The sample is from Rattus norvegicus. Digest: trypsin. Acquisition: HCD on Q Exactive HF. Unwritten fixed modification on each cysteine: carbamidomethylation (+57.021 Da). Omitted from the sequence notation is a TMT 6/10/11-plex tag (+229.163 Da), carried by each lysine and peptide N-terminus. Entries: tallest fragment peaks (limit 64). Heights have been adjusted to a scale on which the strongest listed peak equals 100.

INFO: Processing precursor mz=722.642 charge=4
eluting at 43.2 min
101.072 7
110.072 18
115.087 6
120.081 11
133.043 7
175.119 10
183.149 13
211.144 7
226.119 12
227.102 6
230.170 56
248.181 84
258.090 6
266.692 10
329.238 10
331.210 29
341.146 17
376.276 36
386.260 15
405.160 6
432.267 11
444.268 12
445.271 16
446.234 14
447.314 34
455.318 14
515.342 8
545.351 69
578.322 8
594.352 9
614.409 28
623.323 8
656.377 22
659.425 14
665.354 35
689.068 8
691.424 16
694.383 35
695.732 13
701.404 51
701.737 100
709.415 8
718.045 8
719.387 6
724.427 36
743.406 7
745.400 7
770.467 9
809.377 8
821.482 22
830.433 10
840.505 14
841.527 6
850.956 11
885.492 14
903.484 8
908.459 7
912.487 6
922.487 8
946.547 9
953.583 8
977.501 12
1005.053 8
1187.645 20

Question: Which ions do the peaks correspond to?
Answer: 101.072 (Q immonium), 120.081 (F immonium), 133.043 (C(cam) immonium), 175.119 (y1), 230.170 (cleaved tag), 331.210 (y3), 341.146 (internal-PQD), 432.267 (b2), 446.234 (y4), 545.351 (b3), 656.377 (y6), 743.406 (y7), 770.467 (b5), 821.482 (y13++), 830.433 (y8), 850.956 (b11++), 885.492 (b6), 977.501 (y9), 1187.645 (y11)

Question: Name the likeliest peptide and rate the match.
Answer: TTLPQDCSNPKPIFSSPIN(deam)GVR 98%

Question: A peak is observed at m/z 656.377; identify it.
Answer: m/z 656.377 is assigned as y6, that is, the last 6 residues (PINGVR), charge 1+.